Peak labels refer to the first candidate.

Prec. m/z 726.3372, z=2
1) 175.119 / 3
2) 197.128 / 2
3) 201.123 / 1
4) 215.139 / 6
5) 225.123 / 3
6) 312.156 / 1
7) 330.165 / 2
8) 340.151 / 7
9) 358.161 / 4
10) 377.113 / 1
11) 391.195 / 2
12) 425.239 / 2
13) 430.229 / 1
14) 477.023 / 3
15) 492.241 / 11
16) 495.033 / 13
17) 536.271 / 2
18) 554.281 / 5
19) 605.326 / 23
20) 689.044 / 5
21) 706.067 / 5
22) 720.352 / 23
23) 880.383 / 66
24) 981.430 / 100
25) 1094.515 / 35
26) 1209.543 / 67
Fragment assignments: 175.119 -> y(1) +R, 391.195 -> y(3) +TD, 492.241 -> y(4) +T, 605.326 -> y(5) +I, 720.352 -> y(6) +N[+0.9840], 880.383 -> y(7) +C[+57.0215], 981.430 -> y(8) +T, 1094.515 -> y(9) +L, 1209.543 -> y(10) +D, 358.161 -> b(3) +ELD, 225.123 -> b(2)-H2O, 340.151 -> b(3)-H2O, 554.281 -> b(5)-H2O, 215.139 -> a(2), 330.165 -> a(3), 377.113 -> int TC[+57.0215]N[+0.9840]
Plausible peptides: {"ELDLTC[+57.0215]N[+0.9840]ITTDR": "confident, 99%"}
Modified residues: carbamidomethylation on C6 and deamidation on N7
Elemental formula: C58H98N16O25S
Calculated mass: 1450.6610 Da
Share of listed intensity explained: 91%
Bonds covered: 9 of 11
Protein's organism: Homo sapiens

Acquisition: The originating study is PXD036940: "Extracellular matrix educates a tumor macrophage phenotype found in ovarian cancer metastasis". Organism(s): Homo sapiens. Recorded for this sample: clinical group: ovarian cancer metastasis; extract: ECM enrichment, urea solubilization, trypsin digest. Proteins were subjected to digestion with trypsin. These spectra were measured on Q Exactive.